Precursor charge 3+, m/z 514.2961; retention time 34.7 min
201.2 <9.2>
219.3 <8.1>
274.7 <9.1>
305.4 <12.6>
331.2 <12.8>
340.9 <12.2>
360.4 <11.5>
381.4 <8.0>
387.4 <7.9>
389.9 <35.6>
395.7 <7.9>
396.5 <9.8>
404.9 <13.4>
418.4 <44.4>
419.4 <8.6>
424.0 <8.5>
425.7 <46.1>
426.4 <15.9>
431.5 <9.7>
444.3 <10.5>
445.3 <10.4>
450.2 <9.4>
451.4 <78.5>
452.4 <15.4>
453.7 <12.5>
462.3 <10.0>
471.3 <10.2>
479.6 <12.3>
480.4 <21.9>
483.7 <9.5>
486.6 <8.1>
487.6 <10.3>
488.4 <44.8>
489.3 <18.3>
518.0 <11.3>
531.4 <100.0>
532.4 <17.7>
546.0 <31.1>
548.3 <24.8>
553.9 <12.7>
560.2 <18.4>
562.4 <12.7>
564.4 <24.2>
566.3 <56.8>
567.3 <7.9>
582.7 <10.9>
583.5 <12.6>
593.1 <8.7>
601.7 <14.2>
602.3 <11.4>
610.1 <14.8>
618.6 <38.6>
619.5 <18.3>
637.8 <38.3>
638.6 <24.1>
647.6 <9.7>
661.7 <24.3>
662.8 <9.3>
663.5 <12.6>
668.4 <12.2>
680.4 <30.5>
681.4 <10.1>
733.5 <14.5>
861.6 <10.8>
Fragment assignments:
340.9	y3++
395.7	y4-H2O++
404.9	y4++
418.4	b1
419.4	b1 13C
431.5	b5++
451.4	y1
452.4	y1 13C
462.3	y5++
488.4	b6++
531.4	b2
532.4	b2 13C
546.0	b7++
562.4	y7++
566.3	y2
567.3	y2 13C
680.4	y3
681.4	y3 13C
733.5	b4
861.6	b5
Call: [iTRAQ8plex]-LISDQNDK[iTRAQ8plex]
Probability correct: 99%
Modified residues: an iTRAQ 8-plex tag on the N-terminus and an iTRAQ 8-plex tag on K8; Calculated monoisotopic mass: 1539.8718 Da; Error: -3.5 ppm; Matched intensity: 44%; Cleavages seen: 7 of 7; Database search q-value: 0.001; Residues whose order the peaks leave open: none

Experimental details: The sample was taken from Rattus rattus. The sample: material: INS-1E insulinoma cells; strain: INS-1E. Enzymatic digestion was performed using trypsin. The instrument in this experiment was LTQ Orbitrap Velos; ions were fragmented by CID. Fragment tolerance: 0.5 m/z.